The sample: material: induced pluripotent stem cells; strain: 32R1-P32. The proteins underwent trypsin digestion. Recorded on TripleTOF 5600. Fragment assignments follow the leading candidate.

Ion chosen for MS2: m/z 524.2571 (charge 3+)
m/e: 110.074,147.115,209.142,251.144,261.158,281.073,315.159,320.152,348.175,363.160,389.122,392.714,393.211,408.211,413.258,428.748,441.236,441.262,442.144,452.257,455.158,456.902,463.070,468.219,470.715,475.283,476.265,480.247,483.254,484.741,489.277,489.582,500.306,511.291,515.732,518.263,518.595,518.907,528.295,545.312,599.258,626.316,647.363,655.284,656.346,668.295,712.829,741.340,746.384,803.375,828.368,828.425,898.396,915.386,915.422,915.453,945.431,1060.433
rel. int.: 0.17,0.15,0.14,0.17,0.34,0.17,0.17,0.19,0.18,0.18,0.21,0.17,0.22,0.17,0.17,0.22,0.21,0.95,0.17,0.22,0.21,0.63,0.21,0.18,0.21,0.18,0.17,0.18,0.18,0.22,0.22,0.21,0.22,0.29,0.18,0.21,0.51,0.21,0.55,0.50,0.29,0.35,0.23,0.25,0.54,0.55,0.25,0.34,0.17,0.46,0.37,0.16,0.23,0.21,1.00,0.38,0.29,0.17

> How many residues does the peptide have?
A total of 14 residues.

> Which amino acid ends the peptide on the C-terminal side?
K (lysine).

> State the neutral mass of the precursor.
1569.749 Da, where the mass equals 3 times (m/z − 1.00728).

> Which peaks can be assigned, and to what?
147.115  y1+
261.158  y2+
511.291  y4+
626.316  y5+
741.340  y6+
828.368  y7+
915.422  y8+
441.262  b4+
528.295  b5+
656.346  b6+
945.431  b9+
599.258  b11++
712.829  b13++
898.396  y8-NH3+
413.258  a4+
518.263  prec-H2O+++
110.074  H immonium

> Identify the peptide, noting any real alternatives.
RGLNSQSSDDHLNK, 0.99